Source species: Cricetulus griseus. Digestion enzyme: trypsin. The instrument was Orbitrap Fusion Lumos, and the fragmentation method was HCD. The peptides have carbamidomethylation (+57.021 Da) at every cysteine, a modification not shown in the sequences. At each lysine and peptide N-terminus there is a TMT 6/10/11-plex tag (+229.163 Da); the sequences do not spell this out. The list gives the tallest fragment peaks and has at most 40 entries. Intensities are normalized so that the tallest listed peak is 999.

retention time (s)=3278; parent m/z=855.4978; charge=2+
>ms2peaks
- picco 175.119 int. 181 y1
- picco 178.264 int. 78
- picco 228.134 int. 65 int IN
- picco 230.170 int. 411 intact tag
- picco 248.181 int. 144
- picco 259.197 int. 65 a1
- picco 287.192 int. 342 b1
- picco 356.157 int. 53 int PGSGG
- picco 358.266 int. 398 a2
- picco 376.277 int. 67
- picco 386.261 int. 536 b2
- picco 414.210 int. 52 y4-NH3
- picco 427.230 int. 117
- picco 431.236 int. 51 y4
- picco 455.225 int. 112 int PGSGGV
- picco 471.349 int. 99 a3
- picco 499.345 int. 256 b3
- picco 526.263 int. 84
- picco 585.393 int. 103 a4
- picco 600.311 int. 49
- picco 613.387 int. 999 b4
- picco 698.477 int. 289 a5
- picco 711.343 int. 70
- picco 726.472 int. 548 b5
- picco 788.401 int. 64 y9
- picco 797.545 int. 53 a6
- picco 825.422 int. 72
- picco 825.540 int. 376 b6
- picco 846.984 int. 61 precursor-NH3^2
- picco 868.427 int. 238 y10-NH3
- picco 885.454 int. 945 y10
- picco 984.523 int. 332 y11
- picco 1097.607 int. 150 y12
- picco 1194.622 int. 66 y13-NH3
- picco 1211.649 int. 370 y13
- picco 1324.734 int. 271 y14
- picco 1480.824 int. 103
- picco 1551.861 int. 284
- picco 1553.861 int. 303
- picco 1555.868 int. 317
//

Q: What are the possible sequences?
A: {"GVINIVPGSGGVAGQR": "secure, 99%"}

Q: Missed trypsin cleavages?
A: Zero missed sites.

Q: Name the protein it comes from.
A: 10-formyltetrahydrofolate dehydrogenase (Aldh1l2, A0A9J7J4M4), residues 642 to 657; the same sequence is also encoded elsewhere (other genes: 2).

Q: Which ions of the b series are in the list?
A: b1, b2, b3, b4, b5 and b6.